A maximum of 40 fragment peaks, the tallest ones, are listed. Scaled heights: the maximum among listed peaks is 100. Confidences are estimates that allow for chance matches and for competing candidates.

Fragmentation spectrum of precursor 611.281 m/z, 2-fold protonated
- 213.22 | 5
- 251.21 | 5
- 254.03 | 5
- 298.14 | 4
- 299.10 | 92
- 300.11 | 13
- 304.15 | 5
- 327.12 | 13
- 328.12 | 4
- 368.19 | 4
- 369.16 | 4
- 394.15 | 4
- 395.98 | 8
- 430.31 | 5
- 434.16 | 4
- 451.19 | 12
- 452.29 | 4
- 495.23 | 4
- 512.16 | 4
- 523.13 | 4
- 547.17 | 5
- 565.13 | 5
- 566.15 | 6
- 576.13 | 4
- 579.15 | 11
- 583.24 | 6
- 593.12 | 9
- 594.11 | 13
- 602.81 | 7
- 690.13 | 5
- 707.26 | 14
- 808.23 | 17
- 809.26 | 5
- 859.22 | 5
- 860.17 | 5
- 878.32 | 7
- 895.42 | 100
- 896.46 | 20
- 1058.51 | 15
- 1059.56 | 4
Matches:
1) YYSTQQFER, 99%
Mods: none; Molecular formula: C55H76N14O18; Monoisotopic mass: 1220.5462 Da; Bonds covered: 7 of 8; Source protein: Uncharacterized HTH-type transcriptional regulator YdfL (ydfL, P96690); Location: 43-51; Taxon: Bacillus subtilis
Ion assignments: 299.10 a2, 304.15 y2, 327.12 b2, 434.16 y3-NH3, 451.19 y3, 452.29 y3 iso1, 579.15 y4, 707.26 y5, 808.23 y6, 809.26 y6 iso1, 878.32 y7-NH3, 895.42 y7, 896.46 y7 iso1, 1058.51 y8, 1059.56 y8 iso1

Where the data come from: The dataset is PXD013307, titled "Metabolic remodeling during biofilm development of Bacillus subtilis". organism=Bacillus subtilis subsp. subtilis NCIB 3610 = ATCC 6051 = DSM 10. Recorded for this sample: strain: NCIB 3610; material: pellicle biofilm cells; time: 32 h. The protein sample was treated with trypsin for digestion. Peptides were fragmented with HCD. MS2 resolution: low (0.5 m/z tolerance).